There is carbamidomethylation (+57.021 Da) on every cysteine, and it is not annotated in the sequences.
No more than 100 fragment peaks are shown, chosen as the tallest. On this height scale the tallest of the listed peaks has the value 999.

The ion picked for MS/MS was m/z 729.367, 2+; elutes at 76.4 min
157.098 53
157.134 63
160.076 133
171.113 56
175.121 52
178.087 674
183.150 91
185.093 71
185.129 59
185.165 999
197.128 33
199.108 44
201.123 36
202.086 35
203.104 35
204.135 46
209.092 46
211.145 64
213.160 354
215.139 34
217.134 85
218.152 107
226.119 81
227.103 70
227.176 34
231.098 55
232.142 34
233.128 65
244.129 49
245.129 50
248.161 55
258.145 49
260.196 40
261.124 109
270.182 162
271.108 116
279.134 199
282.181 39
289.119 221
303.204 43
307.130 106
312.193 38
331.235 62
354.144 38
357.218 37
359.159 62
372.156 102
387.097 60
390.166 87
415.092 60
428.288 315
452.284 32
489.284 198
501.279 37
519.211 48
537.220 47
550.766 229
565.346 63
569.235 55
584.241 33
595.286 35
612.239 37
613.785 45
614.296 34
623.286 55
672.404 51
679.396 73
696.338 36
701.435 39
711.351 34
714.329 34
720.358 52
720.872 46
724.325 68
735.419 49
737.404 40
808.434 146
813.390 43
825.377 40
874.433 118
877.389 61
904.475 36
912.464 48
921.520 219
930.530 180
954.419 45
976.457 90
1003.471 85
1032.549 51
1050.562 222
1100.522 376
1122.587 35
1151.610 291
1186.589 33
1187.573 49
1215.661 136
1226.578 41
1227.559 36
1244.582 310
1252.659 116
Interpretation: [Acetyl]-YTTELENHPLAK (prob. 90%)
PTMs: acetylation on the N-terminus
Monoisotopic mass: 1456.7198 Da
Bonds covered: 10 of 11
Order not shown by the fragments: A11-K12
Marked peaks: 218.15 y2, 331.24 y3, 428.29 y4, 565.35 y5, 679.40 y6, 808.43 y7, 921.52 y8, 1050.56 y9, 1151.61 y10, 1252.66 y11, 307.13 b2, 537.22 b4, 201.12 y2-NH3, 1032.55 y9-H2O, 289.12 b2-H2O, 390.17 b3-H2O, 519.21 b4-H2O, 178.09 a1, 279.13 a2, 720.36 p-H2O²⁺, 282.18 int PLA

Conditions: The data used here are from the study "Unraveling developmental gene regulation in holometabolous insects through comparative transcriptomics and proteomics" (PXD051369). Sample source (organism): Bombyx mori. Recorded for this sample: material: whole animal; time: egg, freshly laid (white); stage: egg. Proteins were cut into peptides with trypsin. Acquisition: HCD on Orbitrap Exploris 480.